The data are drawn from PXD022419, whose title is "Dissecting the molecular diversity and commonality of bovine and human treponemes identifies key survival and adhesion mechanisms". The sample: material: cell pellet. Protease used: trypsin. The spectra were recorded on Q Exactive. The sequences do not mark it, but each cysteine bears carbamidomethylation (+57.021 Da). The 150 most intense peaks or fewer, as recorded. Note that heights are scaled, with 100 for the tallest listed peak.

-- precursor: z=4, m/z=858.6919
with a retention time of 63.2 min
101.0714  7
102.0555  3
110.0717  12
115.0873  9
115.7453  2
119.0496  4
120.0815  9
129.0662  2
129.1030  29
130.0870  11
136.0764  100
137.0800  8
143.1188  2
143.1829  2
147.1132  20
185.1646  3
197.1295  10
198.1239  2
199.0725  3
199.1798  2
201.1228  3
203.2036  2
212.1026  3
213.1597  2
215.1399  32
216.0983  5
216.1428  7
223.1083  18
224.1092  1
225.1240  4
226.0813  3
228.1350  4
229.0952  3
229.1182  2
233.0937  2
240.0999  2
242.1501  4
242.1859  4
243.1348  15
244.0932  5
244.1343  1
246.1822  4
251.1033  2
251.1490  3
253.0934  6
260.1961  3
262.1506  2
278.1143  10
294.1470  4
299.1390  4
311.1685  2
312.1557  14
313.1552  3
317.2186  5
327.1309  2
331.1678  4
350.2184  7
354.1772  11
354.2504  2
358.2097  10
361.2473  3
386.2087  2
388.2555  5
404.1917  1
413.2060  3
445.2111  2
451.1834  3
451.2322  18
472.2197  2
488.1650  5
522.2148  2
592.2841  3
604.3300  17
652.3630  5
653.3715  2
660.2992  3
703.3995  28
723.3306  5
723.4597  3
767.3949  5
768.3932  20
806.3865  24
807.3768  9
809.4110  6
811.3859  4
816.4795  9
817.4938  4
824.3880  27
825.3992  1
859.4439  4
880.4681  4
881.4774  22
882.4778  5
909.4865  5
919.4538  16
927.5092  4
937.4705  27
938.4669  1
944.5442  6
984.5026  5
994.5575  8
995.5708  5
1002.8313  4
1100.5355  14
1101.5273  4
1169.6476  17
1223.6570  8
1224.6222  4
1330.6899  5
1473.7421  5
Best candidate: VLHDGSNTLYYNEEDLKGLTPQQLVENTIK
Match probability: 90%
Close rivals: -
PTMs: none | Elemental formula: C151H239N39O52 | Calculated mass: 3430.7256 Da | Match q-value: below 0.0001 | Protein match: Mannonate dehydratase (uxuA, A0A0B7H3E3) | Position in protein: 119-148 | Observed mass: 3430.738 Da
Peak assignments: 101.07: imm(Q), 102.06: imm(E), 110.07: imm(H), 129.10: y1-H2O, 130.09: y1-NH3, 136.08: imm(Y), 137.08: imm(Y) M+1, 147.11: y1, 185.16: a2, 197.13: internal TL-H2O, 201.12: internal DL-CO, 213.16: b2, 215.14: internal TL, 216.10: internal NT, 216.14: internal TL M+1, 226.08: internal NE-H2O, 229.12: internal DL, 242.15: internal QL, 242.19: y2-H2O, 244.09: internal NE, 251.15: internal LH, 253.09: internal HD, 260.20: y2, 278.11: internal YN, 299.14: internal YY-CO, 327.13: internal YY, 350.22: b3, 354.18: internal PQQ, 361.25: y3, 404.19: b8-NH3^2, 488.17: internal NEED, 604.33: y5, 703.40: y6, 723.33: b7, 806.39: b8-H2O, 816.48: y7, 824.39: b8, 919.45: b9-H2O, 927.51: y8-NH3, 937.47: b9, 938.47: b9 M+1, 944.54: y8, 1100.54: b10, 1169.65: y10
Likely also present: ELSYNNLIDTYAAVK, charge 2, m/z 857.44; its peaks: 243.13: b2, 246.18: y2, 317.22: y3, 388.26: y4, 652.36: y6, 767.39: y7